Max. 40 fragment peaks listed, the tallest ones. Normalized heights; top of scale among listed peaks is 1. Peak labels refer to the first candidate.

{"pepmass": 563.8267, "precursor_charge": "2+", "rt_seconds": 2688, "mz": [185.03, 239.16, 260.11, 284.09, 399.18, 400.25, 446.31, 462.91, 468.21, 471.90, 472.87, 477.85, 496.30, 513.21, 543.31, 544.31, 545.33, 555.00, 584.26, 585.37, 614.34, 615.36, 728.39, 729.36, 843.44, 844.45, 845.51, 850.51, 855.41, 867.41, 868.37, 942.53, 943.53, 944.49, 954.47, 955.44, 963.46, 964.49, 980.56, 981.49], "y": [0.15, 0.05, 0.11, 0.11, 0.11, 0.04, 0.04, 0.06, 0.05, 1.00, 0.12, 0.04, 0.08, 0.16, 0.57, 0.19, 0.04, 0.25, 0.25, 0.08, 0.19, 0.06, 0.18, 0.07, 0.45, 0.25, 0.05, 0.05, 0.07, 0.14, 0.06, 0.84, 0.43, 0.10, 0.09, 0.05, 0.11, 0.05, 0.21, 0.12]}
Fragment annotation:
260.11,y2 +IK
446.31,y4 +SV
543.31,y5 +P
614.34,y6 +A
728.39,y7 +N
843.44,y8 +D
942.53,y9 +V
471.90,y9^2
185.03,b2 +AI
284.09,b3 +V
399.18,b4 +D
513.21,b5 +N
584.26,b6 +A
867.41,b9 +PSV
980.56,b10 +I
462.91,y9-H2O^2
496.30,b5-NH3
850.51,b9-NH3
963.46,b10-NH3
555.00,p-H2O^2
400.25,b4 M+1
544.31,y5 M+1
585.37,b6 M+1
615.36,y6 M+1
729.36,y7 M+1
844.45,y8 M+1
868.37,b9 M+1
943.53,y9 M+1
964.49,b10-NH3 M+1
981.49,b10 M+1
Peptide call: AIVDNAPSVIK, probability 99%
Elemental formula: C50H87N13O16 | Error: -0.5 ppm | Intensity explained: 91% | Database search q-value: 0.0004 | Species: Streptococcus agalactiae | Order taken from the database: A1-I2, S8-V9

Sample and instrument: The study's record names Streptococcus agalactiae FSL S3-026 and Streptococcus dysgalactiae subsp. equisimilis SK1249. The proteins were cleaved with trypsin. Expect fragment mass errors of up to 0.5 m/z.